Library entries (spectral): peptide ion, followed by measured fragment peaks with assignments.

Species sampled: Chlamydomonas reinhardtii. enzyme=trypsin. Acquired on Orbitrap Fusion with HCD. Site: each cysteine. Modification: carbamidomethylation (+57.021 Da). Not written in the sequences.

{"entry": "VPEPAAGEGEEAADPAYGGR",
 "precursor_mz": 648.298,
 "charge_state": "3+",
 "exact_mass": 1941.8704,
 "masses": [171.149, 173.483, 230.097, 289.162, 310.661, 316.114, 392.149, 452.225, 533.738, 565.299, 620.315, 628.120, 638.302, 711.857, 729.390, 735.342, 750.106, 751.362, 766.571, 806.379, 808.383, 848.821, 860.883, 868.464, 937.426, 968.755, 1029.376, 1059.812, 1066.468, 1115.693, 1133.354, 1215.584, 1248.544, 1358.797, 1399.995, 1433.631, 1531.274, 1635.298, 1692.131, 1792.390],
 "heights": [9, 82, 8, 13, 40, 9, 9, 9, 14, 11, 100, 8, 10, 8, 9, 22, 8, 17, 8, 13, 13, 8, 8, 8, 24, 8, 8, 9, 27, 8, 8, 8, 8, 8, 8, 8, 8, 9, 9, 9],
 "annotation": ["", "", "", "y3", "y6^2", "int(EGE)", "", "y4", "", "b6", "y6", "", "", "", "", "y7", "", "b8", "", "y8", "b9", "", "", "", "b10", "", "", "", "b11", "", "", "", "", "", "", "", "", "", "", ""]}
Assignment confidence: 98%

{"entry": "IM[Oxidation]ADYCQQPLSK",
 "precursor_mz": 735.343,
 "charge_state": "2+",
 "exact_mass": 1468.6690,
 "masses": [136.076, 147.113, 169.133, 173.481, 173.485, 180.102, 191.085, 197.128, 219.080, 234.145, 244.100, 261.127, 332.164, 334.107, 347.229, 383.191, 403.928, 417.155, 444.281, 447.190, 539.223, 554.329, 555.313, 572.339, 646.801, 678.799, 683.373, 700.398, 703.343, 726.841, 727.331, 766.284, 860.429, 1020.920, 1023.493, 1026.400, 1045.172, 1138.519, 1209.557, 1421.760],
 "heights": [7, 8, 9, 72, 14, 100, 10, 9, 5, 28, 7, 25, 11, 10, 6, 5, 4, 7, 81, 10, 5, 9, 6, 6, 5, 12, 6, 10, 16, 5, 5, 7, 20, 5, 21, 7, 5, 14, 47, 5],
 "annotation": ["imm(Y)", "y1", "", "", "", "", "int(M[Oxidation]A-CO)", "b2-CH4SO", "int(M[Oxidation]A)", "y2", "", "b2", "b3", "int(M[Oxidation]AD)", "y3", "b4-CH4SO", "", "int(CQQ)", "y4", "b4", "", "y5-H2O", "y5-NH3", "y5", "y11-CH4SO^2", "y11^2", "y6-NH3", "y6", "parent-CH4SO^2", "", "", "", "y7", "", "y8", "b8", "", "y9", "y10", ""]}
Assignment confidence: 99%